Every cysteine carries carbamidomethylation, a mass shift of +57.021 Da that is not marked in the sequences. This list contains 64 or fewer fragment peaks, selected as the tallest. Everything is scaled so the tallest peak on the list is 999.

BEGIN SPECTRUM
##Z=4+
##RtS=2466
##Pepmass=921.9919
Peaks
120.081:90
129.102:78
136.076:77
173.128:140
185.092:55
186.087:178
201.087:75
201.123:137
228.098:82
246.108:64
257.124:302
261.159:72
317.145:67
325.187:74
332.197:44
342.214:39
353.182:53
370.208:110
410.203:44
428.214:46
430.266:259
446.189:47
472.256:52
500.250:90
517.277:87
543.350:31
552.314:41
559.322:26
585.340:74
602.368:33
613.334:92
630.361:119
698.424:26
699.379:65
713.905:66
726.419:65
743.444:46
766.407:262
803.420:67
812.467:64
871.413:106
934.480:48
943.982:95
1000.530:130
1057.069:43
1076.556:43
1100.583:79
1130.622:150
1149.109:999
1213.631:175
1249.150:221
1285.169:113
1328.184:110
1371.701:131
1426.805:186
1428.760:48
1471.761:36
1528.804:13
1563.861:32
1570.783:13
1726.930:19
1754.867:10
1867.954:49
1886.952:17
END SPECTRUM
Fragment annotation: F immonium 120.081; y1-H2O 129.102; Y immonium 136.076; LS-CO internal 173.128; PS internal 185.092; b2 186.087; AE internal 201.087; LS internal 201.123; SSA-H2O internal 228.098; SSA internal 246.108; b3 257.124; LF internal 261.159; SSAA internal 317.145; ALF internal 332.197; a4 342.214; b4-NH3 353.182; b4 370.208; y4 430.266; b5-NH3 500.250; b5 517.277; y5 543.350; a6 602.368; b6-NH3 613.334; b6 630.361; y13++ 713.905; b7-NH3 726.419; b7 743.444; y20+++ 766.407; b8-H2O 812.467; y16++ 943.982; y17++ 1000.530; y18++ 1057.069; y19++ 1100.583; y10 1130.622; y20++ 1149.109; y21++ 1213.631; y22++ 1249.150; y24++ 1328.184; y25++ 1371.701; y13 1426.805; y27++ 1471.761; y14 1563.861; y15 1726.930; y16 1886.952
Peptide: ANALFLLSLSSAAEPSILCYHPAKPFQSQLPSVK
Confidence: very high
Other possibilities: nothing close
Modified residues: only the fixed ones
Formula: C169H266N42O48S
Precursor error: -0.0 ppm
Backbone bonds with an ion: 21 of 33
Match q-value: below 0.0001
Species: Homo sapiens
Measured neutral mass: 3683.938 Da
Residues whose order the peaks leave open: A1-N2, S8-L9, S11-A12, P22-K24, P25-Q29, P31-K34

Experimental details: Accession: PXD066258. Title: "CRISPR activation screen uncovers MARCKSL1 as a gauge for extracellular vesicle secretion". The analysed material came from Homo sapiens. Enzyme: trypsin. Precursors were fragmented using HCD.